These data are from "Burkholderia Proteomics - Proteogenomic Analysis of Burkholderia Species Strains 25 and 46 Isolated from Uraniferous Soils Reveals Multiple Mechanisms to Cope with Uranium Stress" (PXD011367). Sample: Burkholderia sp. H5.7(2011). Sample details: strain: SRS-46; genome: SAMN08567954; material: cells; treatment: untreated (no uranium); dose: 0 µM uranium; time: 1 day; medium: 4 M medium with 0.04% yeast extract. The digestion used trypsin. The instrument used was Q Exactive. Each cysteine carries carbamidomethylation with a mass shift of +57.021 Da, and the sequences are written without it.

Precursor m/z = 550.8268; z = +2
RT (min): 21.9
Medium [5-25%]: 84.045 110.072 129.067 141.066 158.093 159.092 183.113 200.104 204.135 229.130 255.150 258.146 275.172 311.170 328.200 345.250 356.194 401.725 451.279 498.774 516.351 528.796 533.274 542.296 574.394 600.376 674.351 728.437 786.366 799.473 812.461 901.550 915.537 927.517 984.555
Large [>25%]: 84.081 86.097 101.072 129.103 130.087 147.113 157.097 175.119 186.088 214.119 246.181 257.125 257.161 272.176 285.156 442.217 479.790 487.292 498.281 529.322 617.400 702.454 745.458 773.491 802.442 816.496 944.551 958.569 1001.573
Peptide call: VGGAAQTK[+43.0058]VVK [fairly confident]
Molecular formula: C47H85N15O15
Mass error: +3.7 ppm
Neutral mass: 1099.639 Da
Stretches of unproven order: none
Matched peaks:
| m/z | ion |
|---|---|
| 147.113 | y1 +K |
| 246.181 | y2 +V |
| 345.250 | y3 +V |
| 516.351 | y4 +K[+43.0058] |
| 617.400 | y5 +T |
| 745.458 | y6 +Q |
| 816.496 | y7 +A |
| 944.551 | y9 +GA |
| 1001.573 | y10 +G |
| 157.097 | b2 +VG |
| 214.119 | b3 +G |
| 285.156 | b4 +A |
| 356.194 | b5 +A |
| 130.087 | y1-NH3 |
| 600.376 | y5-NH3 |
| 728.437 | y6-NH3 |
| 799.473 | y7-NH3 |
| 984.555 | y10-NH3 |
| 129.103 | a2 |
| 257.161 | a4 |
| 328.200 | a5 |
| 129.067 | int(GA) |
| 186.088 | int(GGA) |
| 200.104 | int(AQ) |
| 257.125 | int(GGAA) |
| 84.045 | imm. Q-NH3 |
| 84.081 | imm. K-NH3 |
| 101.072 | imm. Q |